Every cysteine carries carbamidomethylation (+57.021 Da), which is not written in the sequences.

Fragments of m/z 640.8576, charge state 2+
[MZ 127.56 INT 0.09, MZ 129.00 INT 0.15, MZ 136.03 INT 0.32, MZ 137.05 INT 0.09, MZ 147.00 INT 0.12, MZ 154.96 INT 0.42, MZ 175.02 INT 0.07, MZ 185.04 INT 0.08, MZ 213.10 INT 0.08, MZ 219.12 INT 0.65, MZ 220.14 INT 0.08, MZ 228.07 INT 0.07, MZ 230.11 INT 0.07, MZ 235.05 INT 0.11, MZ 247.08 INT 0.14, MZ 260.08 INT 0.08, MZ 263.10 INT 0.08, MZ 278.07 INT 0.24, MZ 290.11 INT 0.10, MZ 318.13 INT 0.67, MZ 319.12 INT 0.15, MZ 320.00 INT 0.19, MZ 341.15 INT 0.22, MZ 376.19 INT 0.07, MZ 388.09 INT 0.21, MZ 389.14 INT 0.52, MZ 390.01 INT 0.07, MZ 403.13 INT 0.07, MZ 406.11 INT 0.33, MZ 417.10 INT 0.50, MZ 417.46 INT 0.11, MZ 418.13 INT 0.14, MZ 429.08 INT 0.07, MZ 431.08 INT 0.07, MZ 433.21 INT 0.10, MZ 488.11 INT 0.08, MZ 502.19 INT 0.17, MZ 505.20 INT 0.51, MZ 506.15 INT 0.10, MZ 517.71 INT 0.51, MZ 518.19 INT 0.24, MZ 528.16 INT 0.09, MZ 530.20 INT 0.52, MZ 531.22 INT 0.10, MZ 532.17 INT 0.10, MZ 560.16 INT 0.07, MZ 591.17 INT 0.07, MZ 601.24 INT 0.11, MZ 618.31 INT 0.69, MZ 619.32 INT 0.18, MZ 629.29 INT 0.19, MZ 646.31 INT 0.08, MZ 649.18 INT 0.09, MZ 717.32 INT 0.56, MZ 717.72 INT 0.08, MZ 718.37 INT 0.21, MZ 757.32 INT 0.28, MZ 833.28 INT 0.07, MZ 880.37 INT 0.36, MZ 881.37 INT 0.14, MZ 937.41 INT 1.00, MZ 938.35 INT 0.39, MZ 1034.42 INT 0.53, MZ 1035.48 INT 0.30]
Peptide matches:
1. VFPGYVLVQMK: confident, 99%
Modified residues: none
Molecular formula: C62H97N13O14S
Calculated mass: 1279.6999 Da
Bond coverage: 10 of 10
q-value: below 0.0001
Observed mass: 1279.701 Da
Order not fixed by the main ion series: none
Peak identities: y1-H2O at 129.00, imm. Y at 136.03, y1 at 147.00, a2 at 219.12, b2-NH3 at 230.11, b2 at 247.08, y2-H2O at 260.08, y2 at 278.07, y3-H2O at 388.09, y3-NH3 at 389.14, y3-NH3 isotope at 390.01, y3 at 406.11, y4-NH3 at 488.11, y4 at 505.20, y4 isotope at 506.15, y9++ at 517.71, y10++ at 591.17, y5-NH3 at 601.24, y5 at 618.31, y5 isotope at 619.32, y6 at 717.32, y7 at 880.37, y7 isotope at 881.37, y8 at 937.41, y8 isotope at 938.35, y9 at 1034.42, y9 isotope at 1035.48

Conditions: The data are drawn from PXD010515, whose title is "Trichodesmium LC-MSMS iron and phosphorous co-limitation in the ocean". Source organism: Trichodesmium erythraeum IMS101. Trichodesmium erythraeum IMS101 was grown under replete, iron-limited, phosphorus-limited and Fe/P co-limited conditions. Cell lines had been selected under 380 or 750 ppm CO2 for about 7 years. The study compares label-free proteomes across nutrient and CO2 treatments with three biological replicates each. Recorded for this sample: strain: IMS101. Proteins were proteolysed with trypsin. The mass spectrometer was Orbitrap Fusion. Fragment tolerance: 0.5 m/z.